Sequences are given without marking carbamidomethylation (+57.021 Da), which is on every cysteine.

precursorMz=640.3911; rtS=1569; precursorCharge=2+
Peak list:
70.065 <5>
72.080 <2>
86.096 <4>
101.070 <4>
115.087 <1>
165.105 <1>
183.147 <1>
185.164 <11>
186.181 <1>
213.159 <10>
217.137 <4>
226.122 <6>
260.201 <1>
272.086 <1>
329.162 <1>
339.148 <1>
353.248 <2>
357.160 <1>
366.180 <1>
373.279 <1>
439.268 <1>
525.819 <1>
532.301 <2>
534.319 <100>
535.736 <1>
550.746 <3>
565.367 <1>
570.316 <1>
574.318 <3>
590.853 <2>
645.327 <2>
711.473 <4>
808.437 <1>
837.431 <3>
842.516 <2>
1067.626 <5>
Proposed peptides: {"VLPQMPLQLIK": "98%"}
Modifications: none
Elemental formula: C60H106N14O14S
Monoisotopic mass: 1278.7734 Da
Mass error: -4.5 ppm
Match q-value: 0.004
Precursor neutral mass: 1278.768 Da
Peptide ends: one end was not made by the enzyme
Fragment assignments: 70.065 P immonium, 72.080 V immonium, 86.096 L/I immonium, 101.070 Q immonium, 185.164 a2, 213.159 b2, 260.201 y2, 357.160 internal PQM, 373.279 y3, 534.319 y9++, 565.367 internal PLQLI, 590.853 y10++, 711.473 y6, 842.516 y7, 1067.626 y9

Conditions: Proteolysis was carried out with trypsin. The data were collected using CID fragmentation.